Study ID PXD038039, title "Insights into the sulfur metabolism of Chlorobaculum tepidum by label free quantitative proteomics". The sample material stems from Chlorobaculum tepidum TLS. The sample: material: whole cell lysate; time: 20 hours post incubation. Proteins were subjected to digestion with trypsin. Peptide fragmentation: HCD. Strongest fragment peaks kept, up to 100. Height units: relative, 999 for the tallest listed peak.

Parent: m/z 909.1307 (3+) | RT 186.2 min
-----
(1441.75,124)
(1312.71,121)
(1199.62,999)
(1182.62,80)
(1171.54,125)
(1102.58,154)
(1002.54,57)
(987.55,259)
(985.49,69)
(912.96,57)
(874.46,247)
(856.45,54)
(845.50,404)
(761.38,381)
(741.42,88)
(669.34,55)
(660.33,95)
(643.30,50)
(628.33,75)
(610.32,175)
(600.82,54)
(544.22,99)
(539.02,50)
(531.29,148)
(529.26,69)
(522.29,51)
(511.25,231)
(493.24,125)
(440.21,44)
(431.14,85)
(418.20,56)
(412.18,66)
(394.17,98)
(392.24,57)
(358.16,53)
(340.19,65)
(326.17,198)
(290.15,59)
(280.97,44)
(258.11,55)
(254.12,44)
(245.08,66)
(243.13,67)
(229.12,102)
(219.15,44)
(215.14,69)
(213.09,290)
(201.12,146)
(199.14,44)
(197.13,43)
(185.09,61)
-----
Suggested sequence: EGAATVVIDEADIELPDLLTELQDR 0.99
Mods: none
Chemical formula: C117H193N29O45
Error: -0.1 ppm
Explained intensity: 79%
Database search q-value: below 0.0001
Precursor neutral mass: 2724.370 Da
Order not shown by the fragments: E1-A3, A4-V6, A11-D12, D24-R25
Fragment ions: {"internal PD-CO": 185.09, "internal LT-H2O": 197.13, "internal VV": 199.14, "internal TV": 201.12, "internal PD": 213.09, "internal LT": 215.14, "internal ID": 229.12, "internal IE": 243.13, "internal DE": 245.08, "b3": 258.11, "y2": 290.15, "internal LPD": 326.17, "internal ELP": 340.19, "internal IDE": 358.16, "b5-H2O": 412.18, "y3": 418.20, "internal DEAD": 431.14, "b6-H2O": 511.25, "b6": 529.26, "y4": 531.29, "b7-H2O": 610.32, "b7": 628.33, "y5": 660.33, "internal PDLLTE": 669.34, "b8": 741.42, "y6": 761.38, "b9": 856.45, "y7": 874.46, "b10": 985.49, "y8": 987.55, "y9": 1102.58, "b12": 1171.54, "y10": 1199.62, "y11": 1312.71, "y12": 1441.75}